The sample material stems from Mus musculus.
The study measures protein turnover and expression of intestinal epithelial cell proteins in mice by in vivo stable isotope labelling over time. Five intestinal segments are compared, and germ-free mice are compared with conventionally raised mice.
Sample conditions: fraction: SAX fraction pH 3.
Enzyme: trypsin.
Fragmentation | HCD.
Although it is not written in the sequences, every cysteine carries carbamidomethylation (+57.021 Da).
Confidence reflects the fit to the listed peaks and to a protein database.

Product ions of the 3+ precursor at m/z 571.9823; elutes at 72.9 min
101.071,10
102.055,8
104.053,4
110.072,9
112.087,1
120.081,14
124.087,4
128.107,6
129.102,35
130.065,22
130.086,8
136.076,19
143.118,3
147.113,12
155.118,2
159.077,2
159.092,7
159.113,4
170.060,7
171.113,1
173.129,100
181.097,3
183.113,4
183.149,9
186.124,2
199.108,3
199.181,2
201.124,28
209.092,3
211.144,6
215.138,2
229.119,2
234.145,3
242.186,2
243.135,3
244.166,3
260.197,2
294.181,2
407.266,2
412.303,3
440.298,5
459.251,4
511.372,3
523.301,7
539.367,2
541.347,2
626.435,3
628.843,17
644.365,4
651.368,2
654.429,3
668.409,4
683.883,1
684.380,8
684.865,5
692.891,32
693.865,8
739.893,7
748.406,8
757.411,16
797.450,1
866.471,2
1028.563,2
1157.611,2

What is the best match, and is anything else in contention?
  TVEPLEYYRRFLK (high)

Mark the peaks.
102.055 -> imm. E | 112.087 -> imm. R-NH3 | 120.081 -> imm. F | 129.102 -> y(1)-H2O | 130.086 -> y(1)-NH3 | 136.076 -> imm. Y | 147.113 -> y(1) | 173.129 -> a(2) | 183.113 -> b(2)-H2O | 183.149 -> PL-CO internal | 201.124 -> b(2) | 211.144 -> PL internal | 215.138 -> LE-CO internal | 229.119 -> VE internal | 242.186 -> y(2)-H2O | 243.135 -> LE internal | 260.197 -> y(2) | 407.266 -> y(3) | 523.301 -> y(7)²⁺ | 644.365 -> y(9)²⁺ | 683.883 -> y(10)-H2O²⁺ | 684.380 -> y(10)-NH3²⁺ | 692.891 -> y(10)²⁺ | 748.406 -> y(11)-H2O²⁺ | 757.411 -> y(11)²⁺ | 1028.563 -> y(7)-NH3 | 1157.611 -> y(8)-NH3

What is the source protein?
Exosome complex component RRP43 (Exosc8, Q9D753), residues 7 to 19.

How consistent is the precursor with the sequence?
With a calculated m/z of 571.9823, the error comes to 0.0 ppm.

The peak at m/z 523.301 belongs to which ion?
m/z 523.301: y(7)²⁺, the last 7 residues (YYRRFLK), charge 2+.